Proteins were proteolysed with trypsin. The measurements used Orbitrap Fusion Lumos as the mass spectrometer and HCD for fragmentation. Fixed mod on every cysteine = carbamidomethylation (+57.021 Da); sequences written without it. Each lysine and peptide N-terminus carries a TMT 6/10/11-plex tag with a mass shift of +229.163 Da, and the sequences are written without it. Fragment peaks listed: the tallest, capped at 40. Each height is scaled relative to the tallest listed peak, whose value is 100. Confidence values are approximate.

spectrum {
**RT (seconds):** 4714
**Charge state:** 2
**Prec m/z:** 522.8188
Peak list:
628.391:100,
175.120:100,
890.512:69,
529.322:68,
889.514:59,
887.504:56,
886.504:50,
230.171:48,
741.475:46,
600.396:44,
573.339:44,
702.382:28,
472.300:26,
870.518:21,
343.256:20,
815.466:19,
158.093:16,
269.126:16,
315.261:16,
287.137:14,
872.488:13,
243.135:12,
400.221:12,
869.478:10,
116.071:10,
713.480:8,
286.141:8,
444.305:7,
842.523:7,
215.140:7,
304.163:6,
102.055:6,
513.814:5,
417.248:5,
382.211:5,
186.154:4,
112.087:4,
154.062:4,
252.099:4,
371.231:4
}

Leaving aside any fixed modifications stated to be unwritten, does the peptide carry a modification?
No, there is none to report.

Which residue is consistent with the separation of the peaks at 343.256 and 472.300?
Gap of 129.044 observed, consistent with residue mass 129.043 for glutamate (E).

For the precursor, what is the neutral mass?
1043.623 Da, obtained as 2 × (m/z − 1.00728).

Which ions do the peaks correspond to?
{"102.055": "immonium E", "112.087": "immonium R-NH3", "158.093": "y1-NH3", "175.120": "y1", "215.140": "int(LE-CO)", "230.171": "cleaved tag", "243.135": "int(LE)", "286.141": "int(EGV)", "287.137": "y2-NH3", "304.163": "y2", "315.261": "a1", "343.256": "b1", "400.221": "y3-NH3", "417.248": "y3", "444.305": "a2", "472.300": "b2", "513.814": "precursor-H2O++", "529.322": "b3", "573.339": "y5", "600.396": "a4", "628.391": "b4", "702.382": "y6", "713.480": "a5", "741.475": "b5", "842.523": "a6", "870.518": "b6"}

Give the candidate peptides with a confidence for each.
LEGVLER
Estimated probability: 0.99
Not ruled out: n/a

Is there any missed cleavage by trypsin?
Zero.

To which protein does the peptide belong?
Protein O-D-mannosyltransferase (Dhaf_4667, B8FXR3), residues 68 to 74.

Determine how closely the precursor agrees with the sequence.
From the calculated m/z, 522.8162, an error of +5.0 ppm follows.